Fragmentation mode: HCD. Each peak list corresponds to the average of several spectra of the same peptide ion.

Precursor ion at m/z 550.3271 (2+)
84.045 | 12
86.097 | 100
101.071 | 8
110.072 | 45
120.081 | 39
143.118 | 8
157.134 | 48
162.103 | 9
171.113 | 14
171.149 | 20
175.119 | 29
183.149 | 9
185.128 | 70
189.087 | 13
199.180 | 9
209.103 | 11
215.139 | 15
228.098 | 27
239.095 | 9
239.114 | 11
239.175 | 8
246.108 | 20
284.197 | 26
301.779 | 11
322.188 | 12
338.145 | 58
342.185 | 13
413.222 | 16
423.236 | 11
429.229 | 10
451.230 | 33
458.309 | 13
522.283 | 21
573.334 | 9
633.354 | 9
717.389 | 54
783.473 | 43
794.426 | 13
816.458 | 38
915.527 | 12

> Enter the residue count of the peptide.
Its length is 11 residues.

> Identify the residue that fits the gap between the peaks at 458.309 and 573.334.
Here the gap is 115.025, a match for aspartate (D) with its residue mass of 115.027.

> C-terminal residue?
R, arginine.

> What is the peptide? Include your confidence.
ALVVGSDVLAR, probability 0.99

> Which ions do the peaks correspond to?
175.12 y1; 458.31 y4; 573.33 y5; 717.39 y7; 816.46 y8; 915.53 y9; 185.13 b2; 284.20 b3; 157.13 a2; 86.10 immonium L/I

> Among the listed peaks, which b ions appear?
b2 and b3.

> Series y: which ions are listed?
y1, y4, y5, y7, y8 and y9.

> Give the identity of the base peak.
m/z 86.097 is labelled immonium L/I, which refers to the immonium ion of leucine or isoleucine.